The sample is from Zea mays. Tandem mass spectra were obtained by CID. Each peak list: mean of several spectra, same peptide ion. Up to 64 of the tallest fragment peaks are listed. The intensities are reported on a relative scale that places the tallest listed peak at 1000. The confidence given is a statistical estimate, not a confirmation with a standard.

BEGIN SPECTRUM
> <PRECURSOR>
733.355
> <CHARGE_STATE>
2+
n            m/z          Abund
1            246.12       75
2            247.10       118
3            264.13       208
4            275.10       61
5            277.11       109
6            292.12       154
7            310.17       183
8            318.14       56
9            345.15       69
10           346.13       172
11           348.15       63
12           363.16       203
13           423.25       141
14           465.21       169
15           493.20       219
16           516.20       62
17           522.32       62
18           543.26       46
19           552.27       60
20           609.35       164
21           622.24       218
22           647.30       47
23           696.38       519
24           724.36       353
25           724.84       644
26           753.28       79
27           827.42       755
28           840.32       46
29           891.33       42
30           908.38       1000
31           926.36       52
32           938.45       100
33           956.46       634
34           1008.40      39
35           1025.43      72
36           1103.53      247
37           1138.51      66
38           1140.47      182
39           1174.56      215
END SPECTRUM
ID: QYAFEMSSVIYK
P(correct): 0.99
PTMs: none
Elemental formula: C68H100N14O20S
Matched intensity: 72%
Marked peaks: y2 +YK = 310.17, y3 +I = 423.25, y4 +V = 522.32, y5 +S = 609.35, y6 +S = 696.38, y7 +M = 827.42, y8 +E = 956.46, y9 +F = 1103.53, y9^2+ = 552.27, y10 +A = 1174.56, b2 +QY = 292.12, b3 +A = 363.16, y8-H2O = 938.45, y9-H2O^2+ = 543.26, b2-NH3 = 275.10, b3-H2O = 345.15, b3-NH3 = 346.13, b4-NH3 = 493.20, b5-NH3 = 622.24, b6-NH3 = 753.28, b7-NH3 = 840.32, b8-H2O = 926.36, b9-H2O = 1025.43, b10-H2O = 1138.51, a2 = 264.13, parent-NH3^2+ = 724.84, int(FE) = 277.11, int(AFE) = 348.15